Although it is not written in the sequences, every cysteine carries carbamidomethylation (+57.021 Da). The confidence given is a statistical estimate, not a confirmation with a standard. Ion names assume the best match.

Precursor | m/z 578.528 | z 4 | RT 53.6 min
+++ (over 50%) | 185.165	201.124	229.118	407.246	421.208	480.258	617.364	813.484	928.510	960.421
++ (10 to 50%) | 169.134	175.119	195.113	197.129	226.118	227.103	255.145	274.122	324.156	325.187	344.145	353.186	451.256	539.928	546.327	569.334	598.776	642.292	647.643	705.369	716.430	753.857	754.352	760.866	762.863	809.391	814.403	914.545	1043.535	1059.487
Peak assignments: {"y2+": 255.145, "b2+": 274.122, "int. PPE": 324.156, "int. PQV": 325.187, "y6++": 353.186, "int. PPPE": 421.208, "y4+": 480.258, "y15+++": 539.928, "y10++": 598.776, "y18+++": 647.643, "y6+": 705.369, "y14++": 760.866, "y15++": 809.391}
Putative peptide: LCPPPEPPGGLCHGHPQPQVH 90%
Mods: only the fixed ones
Cleavages seen: 8 of 20
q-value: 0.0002
From protein: Nuclear factor NF-kappa-B p100 subunit (Nfkb2, Q9WTK5)
Protein positions: 879-899
Species: Mus musculus
Observed mass: 2310.083 Da

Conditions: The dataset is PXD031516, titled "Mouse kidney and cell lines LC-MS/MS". The sample was taken from Mus musculus. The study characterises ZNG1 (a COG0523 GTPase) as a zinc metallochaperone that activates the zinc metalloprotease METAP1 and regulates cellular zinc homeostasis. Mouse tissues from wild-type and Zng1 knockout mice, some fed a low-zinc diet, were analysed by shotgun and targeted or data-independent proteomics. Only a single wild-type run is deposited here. The sample: genotype: wild type. Cleaved with trypsin. Ions fragmented via HCD.